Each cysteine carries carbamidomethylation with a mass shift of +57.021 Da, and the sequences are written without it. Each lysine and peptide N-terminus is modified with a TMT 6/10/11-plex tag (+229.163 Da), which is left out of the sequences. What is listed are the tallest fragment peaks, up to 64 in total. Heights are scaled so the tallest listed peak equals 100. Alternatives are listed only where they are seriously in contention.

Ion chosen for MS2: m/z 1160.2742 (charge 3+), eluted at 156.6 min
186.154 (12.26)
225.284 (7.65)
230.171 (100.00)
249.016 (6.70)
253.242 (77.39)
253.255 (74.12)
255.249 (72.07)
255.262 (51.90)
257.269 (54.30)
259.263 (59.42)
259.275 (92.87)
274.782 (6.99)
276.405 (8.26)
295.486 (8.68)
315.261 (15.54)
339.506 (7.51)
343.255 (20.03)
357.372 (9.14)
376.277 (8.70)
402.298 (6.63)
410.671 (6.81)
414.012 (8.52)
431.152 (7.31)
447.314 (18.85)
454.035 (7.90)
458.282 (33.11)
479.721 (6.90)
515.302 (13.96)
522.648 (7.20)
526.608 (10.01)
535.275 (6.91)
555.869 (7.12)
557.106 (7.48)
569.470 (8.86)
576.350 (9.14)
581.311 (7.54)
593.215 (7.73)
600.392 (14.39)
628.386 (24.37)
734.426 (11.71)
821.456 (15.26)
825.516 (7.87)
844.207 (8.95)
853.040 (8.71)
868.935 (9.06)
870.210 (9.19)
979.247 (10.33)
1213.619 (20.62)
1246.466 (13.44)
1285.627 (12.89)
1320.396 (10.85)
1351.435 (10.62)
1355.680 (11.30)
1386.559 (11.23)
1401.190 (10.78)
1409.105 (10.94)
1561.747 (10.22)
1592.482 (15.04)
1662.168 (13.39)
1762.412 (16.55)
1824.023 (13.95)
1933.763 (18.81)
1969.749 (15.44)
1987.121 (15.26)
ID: LN(deam)GLVENENPTREQLSVYEELSGTEAK, 90%
Calculated monoisotopic mass: 3477.7881 Da
Precursor error: +3.6 ppm
Bonds covered: 11 of 26
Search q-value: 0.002
From protein: Vitellogenin (MGAL_10B083961, A0A8B6F3S5)
Location: 80-106
Species: Mytilus galloprovincialis
Neutral mass: 3477.801 Da
Marked peaks: tag ion = 230.17, b2 = 458.28, b4 = 628.39, b9 = 1213.62, b1 = 343.26, y2 = 447.31, a1 = 315.26, y6 = 821.46, a4 = 600.39, b3 = 515.30, y5 = 734.43, y10 = 1355.68, y3 = 576.35, y1 = 376.28

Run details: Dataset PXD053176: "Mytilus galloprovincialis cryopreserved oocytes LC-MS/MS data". This sample is of Mytilus galloprovincialis origin. The sample: material: oocytes; multiplexed conditions: seawater control, DMSO 1.5 M, ethylene glycol 1.5 M, each cryoprotectant with flash freezing or monitored slow freezing; fraction: 3. The digest was prepared with trypsin. Spectra from LTQ Orbitrap Elite.